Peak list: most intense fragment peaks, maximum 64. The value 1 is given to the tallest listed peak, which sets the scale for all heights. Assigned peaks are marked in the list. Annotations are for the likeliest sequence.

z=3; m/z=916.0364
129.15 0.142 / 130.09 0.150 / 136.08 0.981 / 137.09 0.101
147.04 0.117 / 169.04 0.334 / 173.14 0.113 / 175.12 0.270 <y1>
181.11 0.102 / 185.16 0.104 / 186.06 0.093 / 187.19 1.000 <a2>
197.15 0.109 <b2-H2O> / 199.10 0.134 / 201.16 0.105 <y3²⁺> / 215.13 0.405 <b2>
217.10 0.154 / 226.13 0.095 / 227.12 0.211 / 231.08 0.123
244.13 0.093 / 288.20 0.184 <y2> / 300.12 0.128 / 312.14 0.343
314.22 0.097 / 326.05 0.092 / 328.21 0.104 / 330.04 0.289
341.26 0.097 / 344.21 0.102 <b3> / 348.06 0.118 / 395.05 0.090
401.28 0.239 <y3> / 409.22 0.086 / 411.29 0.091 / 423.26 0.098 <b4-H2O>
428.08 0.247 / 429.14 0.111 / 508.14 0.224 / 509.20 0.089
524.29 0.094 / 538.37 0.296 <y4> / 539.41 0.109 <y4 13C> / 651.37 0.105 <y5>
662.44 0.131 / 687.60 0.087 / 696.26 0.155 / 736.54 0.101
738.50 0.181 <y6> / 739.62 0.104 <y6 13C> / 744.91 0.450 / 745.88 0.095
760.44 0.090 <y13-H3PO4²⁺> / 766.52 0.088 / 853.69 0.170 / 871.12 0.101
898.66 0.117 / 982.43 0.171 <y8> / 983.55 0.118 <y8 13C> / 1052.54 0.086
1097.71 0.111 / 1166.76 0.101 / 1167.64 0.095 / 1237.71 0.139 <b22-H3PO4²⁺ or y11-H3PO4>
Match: TLEPVDTEEDS(ph)DAS(ph)DEDSLHLLR (85%); alternatively TLEPVDT(ph)EEDSDAS(ph)DEDSLHLLR (15%)
Modifications: phosphorylation on S11 and phosphorylation on S14
Theoretical neutral mass: 2745.0943 Da
Mass error: -2.5 ppm
Protein match: Periodic tryptophan protein 2 homolog (Pwp2, Q8BU03)
Measured neutral mass: 2745.087 Da
Order taken from the database: T1-L2, P4-D15, E16-D17

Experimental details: The sample is from Mus musculus. Mass spectrometer used: Orbitrap Fusion Lumos. Fragment masses are of low resolution, good to about 0.5 m/z.